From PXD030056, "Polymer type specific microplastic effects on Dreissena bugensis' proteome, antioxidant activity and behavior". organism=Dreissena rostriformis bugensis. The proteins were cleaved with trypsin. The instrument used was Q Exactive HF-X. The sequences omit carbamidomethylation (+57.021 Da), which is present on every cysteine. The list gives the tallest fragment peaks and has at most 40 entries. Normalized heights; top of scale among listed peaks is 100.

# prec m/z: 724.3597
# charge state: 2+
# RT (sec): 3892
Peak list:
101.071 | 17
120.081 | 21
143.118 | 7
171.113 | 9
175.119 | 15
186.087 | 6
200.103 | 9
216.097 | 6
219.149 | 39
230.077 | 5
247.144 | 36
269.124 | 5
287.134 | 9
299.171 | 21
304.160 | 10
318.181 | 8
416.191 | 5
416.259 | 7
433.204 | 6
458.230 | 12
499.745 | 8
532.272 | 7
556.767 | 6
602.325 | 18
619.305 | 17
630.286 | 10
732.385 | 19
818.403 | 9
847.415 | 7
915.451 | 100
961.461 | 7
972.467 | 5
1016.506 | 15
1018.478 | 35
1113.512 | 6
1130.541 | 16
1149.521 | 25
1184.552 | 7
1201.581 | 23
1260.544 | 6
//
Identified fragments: {"175.12": "y1", "416.26": "y3", "602.33": "y5", "818.40": "y7", "915.45": "y8", "458.23": "y8++", "1016.51": "y9", "1130.54": "y10", "1201.58": "y11", "247.14": "b2", "318.18": "b3", "499.75": "y9-H2O++", "1113.51": "y10-NH3", "556.77": "y10-H2O++", "1184.55": "y11-NH3", "219.15": "a2", "186.09": "internal AN", "216.10": "internal NT", "269.12": "internal ANT-H2O", "287.13": "internal ANT", "101.07": "imm. Q", "120.08": "imm. F"}
Candidate sequences:
  VFANTPSEGELQR, 0.99
Modified residues: none
Elemental formula: C62H98N18O22
Calculated mass: 1446.7103 Da
Mass error: -3.8 ppm
Share of listed intensity explained: 65%
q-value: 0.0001
From protein: PDZ domain-containing protein (DPMN_024123, A0A9D4RAH7)
Protein positions: 36-48
Observed mass: 1446.705 Da
Likely co-fragmented peptide: VAQMGNDLSVEER (2+, m/z 724.35): b2 171.11, b3 299.17, y2 304.16, y3 433.20, y4 532.27, y5 619.31, y6 732.39, y7 847.42, y8 961.46, y9 1018.48, y10 1149.52